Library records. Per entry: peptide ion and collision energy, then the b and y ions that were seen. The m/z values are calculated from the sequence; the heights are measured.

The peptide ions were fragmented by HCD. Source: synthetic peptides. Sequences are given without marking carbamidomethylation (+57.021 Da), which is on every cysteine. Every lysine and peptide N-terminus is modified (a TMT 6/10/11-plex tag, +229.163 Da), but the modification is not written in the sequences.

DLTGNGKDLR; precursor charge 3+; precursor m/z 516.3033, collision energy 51
<pre>
1089.621[1.00] [y8]
988.574[1.00] [y7]
787.415[5.00] [b6]
730.393[4.00] [b5]
630.353[1.00] [b8 2+]
616.350[8.00] [b4]
572.840[1.00] [b7 2+]
559.329[9.00] [b3]
458.281[18.99] [b2]
403.230[3.00] [y3]
345.197[68.99] [b1]
288.203[100.00] [y2]
175.119[83.98] [y1]
</pre>

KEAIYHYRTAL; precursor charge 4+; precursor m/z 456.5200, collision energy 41
<pre>
1063.655[2.00] [b5]
923.473[4.00] [y7]
900.592[2.00] [b4]
787.508[5.00] [b3]
760.410[11.00] [y6]
716.471[4.00] [b2]
682.392[2.00] [b7 2+]
623.351[29.00] [y5]
600.861[4.00] [b6 2+]
540.980[1.00] [b9 3+]
532.331[17.00] [b5 2+]
507.298[2.00] [b8 3+]
460.288[8.00] [y4]
450.800[37.99] [b4 2+]
394.258[100.00] [b3 2+]
380.709[5.00] [y6 2+]
358.739[81.98] [b2 2+]
294.218[8.00] [b1 2+]
203.139[2.00] [y2]
132.102[5.00] [y1]
</pre>

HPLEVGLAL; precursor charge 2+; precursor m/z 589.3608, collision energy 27
<pre>
1046.620[2.00] [b8]
975.582[8.00] [b7]
862.498[16.00] [b6]
805.477[6.00] [b5]
706.409[7.00] [b4]
577.366[3.00] [b3]
523.813[25.00] [b8 2+]
488.295[40.99] [b7 2+]
472.313[1.00] [y5]
431.753[100.00] [b6 2+]
403.242[10.00] [b5 2+]
373.245[1.00] [y4]
367.229[6.00] [b1]
353.708[10.00] [b4 2+]
316.223[1.00] [y3]
203.139[11.00] [y2]
132.102[2.00] [y1]
</pre>

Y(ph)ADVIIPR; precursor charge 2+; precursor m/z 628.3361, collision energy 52
<pre>
871.416[1.00] [b5]
758.332[12.00] [b4]
659.264[100.00] [b3]
597.408[9.00] [y5]
544.237[8.00] [b2]
498.340[3.00] [y4]
473.200[16.00] [b1]
385.256[6.00] [y3]
272.172[37.01] [y2]
175.119[38.99] [y1]
</pre>

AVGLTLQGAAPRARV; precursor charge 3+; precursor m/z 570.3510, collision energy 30
<pre>
925.533[6.00] [y9]
912.572[8.00] [b7]
797.474[15.00] [y8]
784.513[38.99] [b6]
740.453[29.00] [y7]
718.433[6.00] [b13 2+]
704.923[45.00] [y14 2+]
682.914[10.00] [b12 2+]
671.429[100.00] [b5]
669.415[8.00] [y6]
655.389[46.00] [y13 2+]
626.878[9.00] [y12 2+]
598.378[6.00] [y5]
519.812[12.00] [y10 2+]
463.270[13.00] [y9 2+]
457.297[24.00] [b3]
400.276[18.01] [b2]
399.241[5.00] [y8 2+]
370.730[5.00] [y7 2+]
345.224[6.00] [y3]
301.207[25.00] [b1]
299.693[9.00] [y5 2+]
</pre>